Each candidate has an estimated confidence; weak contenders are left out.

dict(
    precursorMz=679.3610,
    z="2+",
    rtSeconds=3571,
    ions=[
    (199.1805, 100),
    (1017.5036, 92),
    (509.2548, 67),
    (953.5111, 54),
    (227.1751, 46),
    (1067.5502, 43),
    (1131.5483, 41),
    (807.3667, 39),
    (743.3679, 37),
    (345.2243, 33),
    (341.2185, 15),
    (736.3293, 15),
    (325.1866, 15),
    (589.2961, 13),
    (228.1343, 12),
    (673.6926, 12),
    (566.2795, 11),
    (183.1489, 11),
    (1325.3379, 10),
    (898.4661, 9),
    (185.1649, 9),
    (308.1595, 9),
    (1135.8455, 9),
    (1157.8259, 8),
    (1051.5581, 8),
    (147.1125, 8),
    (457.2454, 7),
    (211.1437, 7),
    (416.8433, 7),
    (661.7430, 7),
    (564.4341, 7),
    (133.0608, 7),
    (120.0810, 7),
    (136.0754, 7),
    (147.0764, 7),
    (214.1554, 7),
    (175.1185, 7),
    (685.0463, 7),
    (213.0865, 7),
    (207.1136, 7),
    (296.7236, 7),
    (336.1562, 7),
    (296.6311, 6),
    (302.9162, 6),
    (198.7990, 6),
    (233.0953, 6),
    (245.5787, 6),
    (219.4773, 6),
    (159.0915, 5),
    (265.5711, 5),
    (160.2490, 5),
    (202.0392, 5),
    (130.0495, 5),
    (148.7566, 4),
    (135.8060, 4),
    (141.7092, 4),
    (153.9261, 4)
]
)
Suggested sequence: LINPIAM[Oxidation]EDGLR, probability 0.99
Chemical formula: C58H100N16O19S
Theoretical neutral mass: 1356.7071 Da
Precursor error: +0.2 ppm
Bonds covered: 8 of 11
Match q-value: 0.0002
Organism: Candidatus Thiodictyon
Fragment matches:
ion	m/z
a2	199.18
y9	1017.50
y9^2+	509.25
y9-CH4SO	953.51
b2	227.18
y10-CH4SO	1067.55
y10	1131.55
y7	807.37
y7-CH4SO	743.37
y3	345.22
b3	341.22
y6	736.33
int INP	325.19
y5	589.30
int IN	228.13
y10^2+	566.28
int PI-CO	183.15
b8	898.47
int PI	211.14
y1	175.12

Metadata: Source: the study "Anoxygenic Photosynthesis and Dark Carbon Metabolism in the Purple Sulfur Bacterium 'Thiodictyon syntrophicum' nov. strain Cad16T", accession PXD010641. The sample under study is from Candidatus Thiodictyon syntrophicum str. Cad16. Conditions of this sample: strain: Cad16T; genome: GCA_002813775.1; material: cells from in situ dialysis bag culture; medium: autotrophic Pfennig's medium II; setting: Lake Cadagno chemocline, in situ. enzyme=trypsin. Instrument: Q Exactive, HCD.